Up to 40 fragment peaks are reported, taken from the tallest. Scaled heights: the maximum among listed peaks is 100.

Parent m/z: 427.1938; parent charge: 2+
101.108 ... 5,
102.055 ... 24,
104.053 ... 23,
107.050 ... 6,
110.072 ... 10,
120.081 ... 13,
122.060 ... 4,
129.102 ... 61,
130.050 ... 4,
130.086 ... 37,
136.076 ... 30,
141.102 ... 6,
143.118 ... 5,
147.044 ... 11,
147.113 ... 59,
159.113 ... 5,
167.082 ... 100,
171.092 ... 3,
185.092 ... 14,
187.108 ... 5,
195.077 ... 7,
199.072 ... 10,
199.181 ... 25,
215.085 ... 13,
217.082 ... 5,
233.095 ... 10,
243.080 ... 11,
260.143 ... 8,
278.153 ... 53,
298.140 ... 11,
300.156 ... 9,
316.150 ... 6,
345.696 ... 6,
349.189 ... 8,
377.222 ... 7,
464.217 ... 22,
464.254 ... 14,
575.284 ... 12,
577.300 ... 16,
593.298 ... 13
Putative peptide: EMESVMK
Conf.: 99%
Modifications: none
Formula: C34H60N8O13S2
Theoretical neutral mass: 852.3721 Da
Mass error: +1.1 ppm
Bond coverage: 5 of 6
Protein: E3 ubiquitin-protein ligase UBR3 (Ubr3, Q5U430)
Location: 1418-1424
Organism: Mus musculus
Order not fixed by the main ion series: E1-M2
Assignments:
147.11  y1
278.15  y2
377.22  y3
464.25  y4
593.30  y5
129.10  y1-H2O
130.09  y1-NH3
260.14  y2-H2O
575.28  y5-H2O
243.08  b2-H2O
102.06  a1
233.10  a2
298.14  int ESV-H2O
316.15  int ESV
101.11  K immonium
104.05  M immonium

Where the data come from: Sample organism: Mus musculus. Sample conditions: fraction: SAX fraction pH 3. Protease: trypsin. Fragmentation was carried out by HCD.